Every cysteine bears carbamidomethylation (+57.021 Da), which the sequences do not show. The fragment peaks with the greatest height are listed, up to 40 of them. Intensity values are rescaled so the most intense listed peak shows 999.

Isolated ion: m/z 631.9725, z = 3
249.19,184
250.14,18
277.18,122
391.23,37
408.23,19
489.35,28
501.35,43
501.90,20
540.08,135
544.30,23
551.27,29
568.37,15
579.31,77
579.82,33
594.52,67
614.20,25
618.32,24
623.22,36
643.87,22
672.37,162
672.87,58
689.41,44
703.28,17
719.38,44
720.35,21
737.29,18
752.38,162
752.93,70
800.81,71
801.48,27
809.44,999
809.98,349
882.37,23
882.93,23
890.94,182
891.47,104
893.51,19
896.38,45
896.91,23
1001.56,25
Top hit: IYNCGERPSQAEIQTK
How sure: confident
PTMs: only the fixed ones | Monoisotopic mass: 1892.9051 Da | Mass error: -5.0 ppm | Intensity explained: 68% | Bond coverage: 10 of 15 | Source protein: peptidylprolyl isomerase (AB1Y20_004552, A0AB34IYF0) | Position in protein: 151-166 | Species: Prymnesium parvum | Neutral mass: 1892.896 Da
Annotation: {"249.19": "a2", "277.18": "b2", "391.23": "b3", "489.35": "y4", "501.35": "y9++", "540.08": "y14+++", "551.27": "b4", "579.31": "y10++", "618.32": "y5", "643.87": "y11++", "672.37": "y12++ or y6-NH3", "689.41": "y6", "719.38": "b6-H2O", "737.29": "b6", "752.38": "y13++", "809.44": "y14++", "890.94": "y15++", "893.51": "b7", "1001.56": "y9"}

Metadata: The origin of the sample is Prymnesium parvum. Conditions of this sample: strain: 12B1; material: lyophilized cell pellet; extract: tryptic peptides (urea/SDS lysate). Enzyme: trypsin. Setup: Orbitrap Fusion, CID. Low-resolution MS/MS; allow 0.5 m/z on fragment masses.